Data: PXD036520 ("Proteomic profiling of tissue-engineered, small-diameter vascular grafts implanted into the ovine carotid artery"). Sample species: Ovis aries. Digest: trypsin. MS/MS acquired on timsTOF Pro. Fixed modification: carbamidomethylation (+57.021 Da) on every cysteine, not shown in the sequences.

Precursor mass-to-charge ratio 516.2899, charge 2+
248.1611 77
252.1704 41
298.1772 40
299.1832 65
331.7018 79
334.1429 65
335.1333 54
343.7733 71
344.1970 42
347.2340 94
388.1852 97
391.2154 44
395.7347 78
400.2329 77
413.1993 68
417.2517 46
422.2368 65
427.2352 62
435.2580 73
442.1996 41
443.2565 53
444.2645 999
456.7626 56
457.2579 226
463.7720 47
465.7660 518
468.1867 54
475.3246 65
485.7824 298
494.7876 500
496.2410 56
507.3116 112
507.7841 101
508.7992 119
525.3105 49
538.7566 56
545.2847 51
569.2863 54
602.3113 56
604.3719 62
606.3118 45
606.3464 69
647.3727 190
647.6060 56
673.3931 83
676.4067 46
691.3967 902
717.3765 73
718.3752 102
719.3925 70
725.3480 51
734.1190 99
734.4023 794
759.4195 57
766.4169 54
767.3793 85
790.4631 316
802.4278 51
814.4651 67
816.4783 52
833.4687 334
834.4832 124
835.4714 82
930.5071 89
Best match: (+43.01)-TPVSEKVTK
ID confidence: 65%
Alternatives: TPVSEK(+43.01)VTK, probability 25%; anything else, probability 10%
Too few site-determining ions to place the modification firmly.
Neutral mass: 1030.565 Da
Peak assignments under the best match:
m/z 248.1611: y2
m/z 347.2340: y3
m/z 395.7347: y7²⁺
m/z 435.2580: y8-H2O²⁺
m/z 444.2645: y8²⁺
m/z 475.3246: y4
m/z 507.7841: precursor-NH3²⁺
m/z 604.3719: y5
m/z 673.3931: y6-H2O
m/z 691.3967: y6
m/z 766.4169: b7-H2O
m/z 767.3793: b7-NH3
m/z 790.4631: y7